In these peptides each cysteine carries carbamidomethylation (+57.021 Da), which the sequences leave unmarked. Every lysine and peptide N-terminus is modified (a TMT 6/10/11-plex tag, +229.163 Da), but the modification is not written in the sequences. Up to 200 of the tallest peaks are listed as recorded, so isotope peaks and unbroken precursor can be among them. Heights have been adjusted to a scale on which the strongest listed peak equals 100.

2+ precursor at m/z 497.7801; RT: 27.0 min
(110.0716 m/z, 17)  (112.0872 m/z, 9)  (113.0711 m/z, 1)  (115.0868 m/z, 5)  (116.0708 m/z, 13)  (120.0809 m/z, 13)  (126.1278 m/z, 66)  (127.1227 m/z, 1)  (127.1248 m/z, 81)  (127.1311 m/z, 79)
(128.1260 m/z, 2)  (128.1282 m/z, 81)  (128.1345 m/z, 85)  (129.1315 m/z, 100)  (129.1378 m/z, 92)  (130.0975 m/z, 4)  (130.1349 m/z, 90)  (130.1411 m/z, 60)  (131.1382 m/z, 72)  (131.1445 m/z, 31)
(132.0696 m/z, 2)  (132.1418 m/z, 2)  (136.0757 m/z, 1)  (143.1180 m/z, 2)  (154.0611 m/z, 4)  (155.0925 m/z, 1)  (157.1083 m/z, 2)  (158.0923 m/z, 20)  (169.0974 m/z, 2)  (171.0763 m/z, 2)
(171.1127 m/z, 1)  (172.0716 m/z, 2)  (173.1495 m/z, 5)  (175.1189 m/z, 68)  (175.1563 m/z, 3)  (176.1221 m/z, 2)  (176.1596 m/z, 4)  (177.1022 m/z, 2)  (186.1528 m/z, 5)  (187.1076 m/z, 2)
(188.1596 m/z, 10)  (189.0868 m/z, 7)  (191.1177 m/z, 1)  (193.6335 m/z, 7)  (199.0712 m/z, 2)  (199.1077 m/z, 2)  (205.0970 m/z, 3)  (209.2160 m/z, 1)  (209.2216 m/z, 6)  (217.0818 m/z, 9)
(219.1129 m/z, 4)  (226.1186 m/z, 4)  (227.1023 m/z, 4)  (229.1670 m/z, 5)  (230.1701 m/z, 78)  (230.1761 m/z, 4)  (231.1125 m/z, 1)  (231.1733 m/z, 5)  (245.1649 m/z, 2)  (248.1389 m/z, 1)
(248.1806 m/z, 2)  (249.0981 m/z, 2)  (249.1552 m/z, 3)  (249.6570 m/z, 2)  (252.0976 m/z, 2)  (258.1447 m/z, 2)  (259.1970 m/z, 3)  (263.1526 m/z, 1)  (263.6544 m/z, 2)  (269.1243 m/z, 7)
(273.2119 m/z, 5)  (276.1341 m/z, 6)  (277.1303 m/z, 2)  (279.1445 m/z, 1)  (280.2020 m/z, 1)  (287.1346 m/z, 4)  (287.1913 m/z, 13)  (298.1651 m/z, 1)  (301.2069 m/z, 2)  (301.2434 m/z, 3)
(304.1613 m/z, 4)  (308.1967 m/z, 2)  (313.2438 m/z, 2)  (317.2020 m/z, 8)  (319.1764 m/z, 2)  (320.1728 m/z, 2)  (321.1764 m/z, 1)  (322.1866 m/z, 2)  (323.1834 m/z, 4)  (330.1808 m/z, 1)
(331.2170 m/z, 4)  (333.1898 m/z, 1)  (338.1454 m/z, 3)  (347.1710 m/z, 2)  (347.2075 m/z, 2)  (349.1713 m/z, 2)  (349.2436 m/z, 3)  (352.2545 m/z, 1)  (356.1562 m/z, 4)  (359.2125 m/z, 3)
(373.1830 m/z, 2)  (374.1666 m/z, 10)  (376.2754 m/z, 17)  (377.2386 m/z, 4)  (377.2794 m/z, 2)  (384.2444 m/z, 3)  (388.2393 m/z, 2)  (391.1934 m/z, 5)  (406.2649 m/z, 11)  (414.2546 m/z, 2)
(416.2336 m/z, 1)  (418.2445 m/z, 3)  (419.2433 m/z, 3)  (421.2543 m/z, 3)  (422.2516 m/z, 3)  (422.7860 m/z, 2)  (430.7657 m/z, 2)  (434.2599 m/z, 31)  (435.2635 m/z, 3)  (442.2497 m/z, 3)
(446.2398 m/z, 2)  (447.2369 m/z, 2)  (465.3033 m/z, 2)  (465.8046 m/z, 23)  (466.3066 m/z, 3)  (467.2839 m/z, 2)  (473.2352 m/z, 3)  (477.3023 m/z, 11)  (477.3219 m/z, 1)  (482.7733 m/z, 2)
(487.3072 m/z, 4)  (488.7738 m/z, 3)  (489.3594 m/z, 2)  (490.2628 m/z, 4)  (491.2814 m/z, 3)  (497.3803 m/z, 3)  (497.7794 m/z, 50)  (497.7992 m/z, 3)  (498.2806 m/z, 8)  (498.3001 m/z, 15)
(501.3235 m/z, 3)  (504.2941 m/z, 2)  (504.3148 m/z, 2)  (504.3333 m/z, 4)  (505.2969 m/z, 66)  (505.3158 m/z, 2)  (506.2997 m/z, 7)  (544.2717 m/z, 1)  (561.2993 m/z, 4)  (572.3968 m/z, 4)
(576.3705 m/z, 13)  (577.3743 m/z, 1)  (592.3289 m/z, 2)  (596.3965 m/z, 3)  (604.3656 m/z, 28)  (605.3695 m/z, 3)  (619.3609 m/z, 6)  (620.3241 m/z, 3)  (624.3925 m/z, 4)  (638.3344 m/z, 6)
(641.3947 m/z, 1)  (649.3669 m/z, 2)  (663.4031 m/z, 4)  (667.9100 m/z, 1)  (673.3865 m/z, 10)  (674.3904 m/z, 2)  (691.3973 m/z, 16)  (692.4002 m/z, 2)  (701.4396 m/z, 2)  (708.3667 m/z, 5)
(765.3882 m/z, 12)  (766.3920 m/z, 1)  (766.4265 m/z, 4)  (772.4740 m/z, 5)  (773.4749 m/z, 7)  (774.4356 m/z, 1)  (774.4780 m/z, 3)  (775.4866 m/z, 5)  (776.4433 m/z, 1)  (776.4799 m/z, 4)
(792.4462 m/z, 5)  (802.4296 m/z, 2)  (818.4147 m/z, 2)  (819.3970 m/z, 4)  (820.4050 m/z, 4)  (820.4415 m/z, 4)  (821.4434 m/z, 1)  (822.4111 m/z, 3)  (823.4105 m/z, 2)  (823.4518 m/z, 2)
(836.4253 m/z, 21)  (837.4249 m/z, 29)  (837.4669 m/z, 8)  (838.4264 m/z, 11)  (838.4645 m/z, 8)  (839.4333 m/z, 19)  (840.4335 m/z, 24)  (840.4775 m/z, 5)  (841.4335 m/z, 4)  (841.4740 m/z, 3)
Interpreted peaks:
* 175.1189 = y(1)
* 304.1613 = y(2)
* 391.1934 = y(3)
* 490.2628 = y(4)
* 561.2993 = y(5)
* 708.3667 = y(6)
* 287.1913 = b(1)
* 434.2599 = b(2)
* 505.2969 = b(3)
* 604.3656 = b(4)
* 691.3973 = b(5)
* 820.4415 = b(6)
* 157.1083 = y(1)-H2O
* 158.0923 = y(1)-NH3
* 287.1346 = y(2)-NH3
* 373.1830 = y(3)-H2O
* 374.1666 = y(3)-NH3
* 473.2352 = y(4)-NH3
* 544.2717 = y(5)-NH3
* 673.3865 = b(5)-H2O
* 802.4296 = b(6)-H2O
* 259.1970 = a(1)
* 406.2649 = a(2)
* 477.3023 = a(3)
* 576.3705 = a(4)
* 663.4031 = a(5)
* 792.4462 = a(6)
* 488.7738 = p-H2O++
* 497.7794 = p++
* 258.1447 = internal AVS
* 112.0872 = imm R-NH3
* 120.0809 = imm F
* 230.1701 = whole tag
* 126.1278 = reporter ion
* 127.1227 = reporter ion
* 127.1248 = reporter ion
* 127.1311 = reporter ion
* 128.1260 = reporter ion
* 128.1282 = reporter ion
* 128.1345 = reporter ion
* 129.1315 = reporter ion
* 129.1378 = reporter ion
* 130.1349 = reporter ion
* 130.1411 = reporter ion
* 131.1382 = reporter ion
* 131.1445 = reporter ion
* 132.1418 = reporter ion isotope
* 176.1221 = y(1) isotope
* 231.1733 = whole tag isotope
* 435.2635 = b(2) isotope
* 498.2806 = p++ isotope
* 506.2997 = b(3) isotope
* 577.3743 = a(4) isotope
* 605.3695 = b(4) isotope
* 674.3904 = b(5)-H2O isotope
* 692.4002 = b(5) isotope
* 821.4434 = b(6) isotope
Potential peptides:
1. GFAVSER [99%]
PTMs: only the fixed ones | Calculated monoisotopic mass: 993.5446 Da | Matched intensity: 70% | Backbone bonds with an ion: 6 of 6 | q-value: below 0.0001 | From protein: Isochorismatase domain-containing protein 1 (ISOC1, Q96CN7) | Residues the ladder does not order: none

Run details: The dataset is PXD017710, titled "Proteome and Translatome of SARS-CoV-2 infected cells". The sample under study is from Homo sapiens. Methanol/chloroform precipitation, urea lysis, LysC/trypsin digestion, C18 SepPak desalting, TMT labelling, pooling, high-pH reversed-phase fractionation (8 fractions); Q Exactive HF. Sample conditions: run type: fraction series; material: cells; fraction: 4. The peptides come from proteins digested with trypsin. The instrument was Q Exactive HF, and the fragmentation method was HCD.